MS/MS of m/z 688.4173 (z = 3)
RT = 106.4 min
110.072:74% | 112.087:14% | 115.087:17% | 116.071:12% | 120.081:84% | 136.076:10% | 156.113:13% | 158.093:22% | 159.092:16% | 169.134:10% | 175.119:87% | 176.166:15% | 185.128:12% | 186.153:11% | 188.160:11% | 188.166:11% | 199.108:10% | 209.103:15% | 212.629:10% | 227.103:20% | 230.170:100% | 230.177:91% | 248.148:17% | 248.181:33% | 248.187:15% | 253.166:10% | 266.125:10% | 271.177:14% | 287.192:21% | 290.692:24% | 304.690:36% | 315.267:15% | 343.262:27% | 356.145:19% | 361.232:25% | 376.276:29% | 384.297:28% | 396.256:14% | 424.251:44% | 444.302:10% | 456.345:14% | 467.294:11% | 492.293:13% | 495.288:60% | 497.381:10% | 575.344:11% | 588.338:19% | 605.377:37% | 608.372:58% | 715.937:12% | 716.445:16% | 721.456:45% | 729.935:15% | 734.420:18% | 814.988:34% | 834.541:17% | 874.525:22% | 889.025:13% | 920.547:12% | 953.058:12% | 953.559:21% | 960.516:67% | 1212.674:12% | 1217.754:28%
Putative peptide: (+229.16)-GHALLILRPEELGFLR, probability 0.99
Calculated mass: 2062.2254 Da
Precursor error: +2.3 ppm
Intensity explained: 64%
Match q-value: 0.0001
From protein: ATP-dependent RNA helicase DDX18 (DDX18, Q9NVP1)
Protein positions: 524-539
Observed mass: 2062.230 Da
Order not fixed by the main ion series: L7-R8, P9-E10, F14-L15
Interpreted peaks:
110.072:74% imm. H | 112.087:14% imm. R-NH3 | 115.087:17% none | 116.071:12% none | 120.081:84% imm. F | 136.076:10% none | 156.113:13% none | 158.093:22% y1-NH3 | 159.092:16% none | 169.134:10% none | 175.119:87% y1 | 176.166:15% none | 185.128:12% int AL | 186.153:11% none | 188.160:11% none | 188.166:11% none | 199.108:10% int PE-CO | 209.103:15% int HA | 212.629:10% b2^2+ | 227.103:20% int PE | 230.170:100% tag ion | 230.177:91% none | 248.148:17% b3^2+ | 248.181:33% none | 248.187:15% none | 253.166:10% none | 266.125:10% none | 271.177:14% y2-NH3 | 287.192:21% b1 | 290.692:24% none | 304.690:36% b4^2+ | 315.267:15% none | 343.262:27% none | 356.145:19% int PEE | 361.232:25% b5^2+ | 376.276:29% none | 384.297:28% none | 396.256:14% a2 | 424.251:44% b2 | 444.302:10% none | 456.345:14% none | 467.294:11% a3 | 492.293:13% y4 | 495.288:60% b3 | 497.381:10% none | 575.344:11% none | 588.338:19% none | 605.377:37% y5 | 608.372:58% b4 | 715.937:12% none | 716.445:16% none | 721.456:45% b5 | 729.935:15% b11^2+ | 734.420:18% y6 | 814.988:34% b13^2+ | 834.541:17% b6 | 874.525:22% none | 889.025:13% y15^2+ | 920.547:12% none | 953.058:12% none | 953.559:21% none | 960.516:67% y8 | 1212.674:12% y10-NH3 | 1217.754:28% none

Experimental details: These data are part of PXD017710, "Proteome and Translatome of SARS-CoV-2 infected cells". This one is from Homo sapiens. Sample details: run type: fraction series; material: cells; fraction: 8. The enzyme used for digestion was trypsin. Setup: Q Exactive HF, HCD.